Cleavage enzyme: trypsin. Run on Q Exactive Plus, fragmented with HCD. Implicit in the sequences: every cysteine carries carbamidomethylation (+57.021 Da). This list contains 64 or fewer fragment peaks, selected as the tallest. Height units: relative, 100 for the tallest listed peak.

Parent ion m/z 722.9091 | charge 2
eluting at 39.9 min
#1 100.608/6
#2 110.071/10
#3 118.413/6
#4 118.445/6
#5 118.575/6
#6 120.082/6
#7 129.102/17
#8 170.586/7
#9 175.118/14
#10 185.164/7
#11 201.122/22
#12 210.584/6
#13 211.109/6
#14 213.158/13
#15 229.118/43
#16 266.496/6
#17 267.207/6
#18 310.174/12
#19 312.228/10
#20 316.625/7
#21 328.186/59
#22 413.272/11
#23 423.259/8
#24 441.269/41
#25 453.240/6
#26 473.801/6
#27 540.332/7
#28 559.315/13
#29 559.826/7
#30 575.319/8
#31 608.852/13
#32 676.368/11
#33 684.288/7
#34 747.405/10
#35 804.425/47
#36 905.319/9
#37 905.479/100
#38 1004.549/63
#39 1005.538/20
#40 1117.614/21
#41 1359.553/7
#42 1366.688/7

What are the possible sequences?
#1 EVVLVTGATGGTGKR (secure, 99%)

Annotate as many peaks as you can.
175.118 [y1]; 185.164 [internal-VL-CO]; 201.122 [a2]; 211.109 [b2-H2O]; 213.158 [internal-VL]; 229.118 [b2]; 310.174 [b3-H2O]; 312.228 [internal-VVL]; 328.186 [b3]; 413.272 [a4]; 423.259 [b4-H2O]; 441.269 [b4]; 453.240 [y10++]; 540.332 [b5]; 559.315 [y12++]; 575.319 [y6]; 608.852 [y13++]; 676.368 [y7]; 747.405 [y8]; 804.425 [y9]; 905.479 [y10]; 1004.549 [y11]; 1117.614 [y12]

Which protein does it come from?
NADH:ubiquinone oxidoreductase intermediate-associated protein 30 domain-containing protein (AXG93_3658s1030, A0A176VM39), residues 127 to 141.